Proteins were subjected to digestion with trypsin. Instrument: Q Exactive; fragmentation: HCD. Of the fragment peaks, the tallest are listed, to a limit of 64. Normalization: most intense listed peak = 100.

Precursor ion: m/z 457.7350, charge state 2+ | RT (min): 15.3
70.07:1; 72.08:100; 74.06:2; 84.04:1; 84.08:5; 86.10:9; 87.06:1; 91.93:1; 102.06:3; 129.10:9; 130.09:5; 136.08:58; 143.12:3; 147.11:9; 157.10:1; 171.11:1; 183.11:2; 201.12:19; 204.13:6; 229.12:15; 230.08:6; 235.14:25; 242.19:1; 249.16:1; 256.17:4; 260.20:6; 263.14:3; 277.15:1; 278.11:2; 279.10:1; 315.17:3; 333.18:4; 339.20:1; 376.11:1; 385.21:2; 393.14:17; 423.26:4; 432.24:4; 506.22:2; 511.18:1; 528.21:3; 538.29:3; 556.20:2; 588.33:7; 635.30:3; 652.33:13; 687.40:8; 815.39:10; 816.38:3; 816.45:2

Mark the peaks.
m/z 147.11: y1 +K
m/z 260.20: y2 +L
m/z 423.26: y3 +Y
m/z 538.29: y4 +D
m/z 652.33: y5 +N
m/z 815.39: y6 +Y
m/z 263.14: b2 +VY
m/z 129.10: y1-H2O
m/z 130.09: y1-NH3
m/z 242.19: y2-H2O
m/z 635.30: y5-NH3
m/z 235.14: a2
m/z 230.08: internal-ND
m/z 249.16: internal-YL-CO
m/z 277.15: internal-YL
m/z 278.11: internal-YN
m/z 279.10: internal-DY
m/z 393.14: internal-YND
m/z 506.22: internal-NDYL
m/z 556.20: internal-YNDY
m/z 72.08: imm(V)
m/z 84.08: imm(K-NH3)
m/z 86.10: imm(L/I)
m/z 87.06: imm(N)
m/z 136.08: imm(Y)

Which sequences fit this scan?
VYNDYLK
Estimated confidence: 99%
Alternative assignments: none

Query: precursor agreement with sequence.
The calculated m/z equals 457.7345; accordingly, the error equals +1.0 ppm.

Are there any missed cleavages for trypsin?
None were missed.